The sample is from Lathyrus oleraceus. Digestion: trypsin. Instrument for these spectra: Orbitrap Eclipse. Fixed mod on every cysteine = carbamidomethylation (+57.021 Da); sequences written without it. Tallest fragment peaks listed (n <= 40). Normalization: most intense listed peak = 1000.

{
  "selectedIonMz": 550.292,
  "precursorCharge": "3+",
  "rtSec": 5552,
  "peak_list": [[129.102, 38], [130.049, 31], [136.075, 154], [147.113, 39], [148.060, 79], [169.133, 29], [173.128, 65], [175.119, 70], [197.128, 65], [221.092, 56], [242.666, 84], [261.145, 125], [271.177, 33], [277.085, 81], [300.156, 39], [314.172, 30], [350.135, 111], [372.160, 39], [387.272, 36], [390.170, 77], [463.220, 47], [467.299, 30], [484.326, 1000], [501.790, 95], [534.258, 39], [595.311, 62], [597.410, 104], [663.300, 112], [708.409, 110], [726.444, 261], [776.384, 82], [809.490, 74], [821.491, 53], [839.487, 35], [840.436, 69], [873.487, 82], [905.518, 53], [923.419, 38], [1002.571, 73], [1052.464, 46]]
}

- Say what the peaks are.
  immonium Y at 136.08; int. PV-CO at 169.13; y1 at 175.12; int. PV at 197.13; b2 at 221.09; y4²⁺ at 242.67; y2-NH3 at 271.18; int. M(ox)E at 277.09; int. GEL at 300.16; int. ELA at 314.17; b3 at 350.14; int. EIM(ox)-H2O at 372.16; y3 at 387.27; int. EIM(ox) at 390.17; b4 at 463.22; y4-NH3 at 467.30; y4 at 484.33; b5 at 534.26; y5 at 597.41; b6 at 663.30; b7 at 776.38; y7-CH4SO at 809.49; y7 at 873.49; b8 at 923.42; b9 at 1052.46

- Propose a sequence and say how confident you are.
  YGELAEIM(ox)EIPVLR
Assignment confidence: 99%
Competing matches: -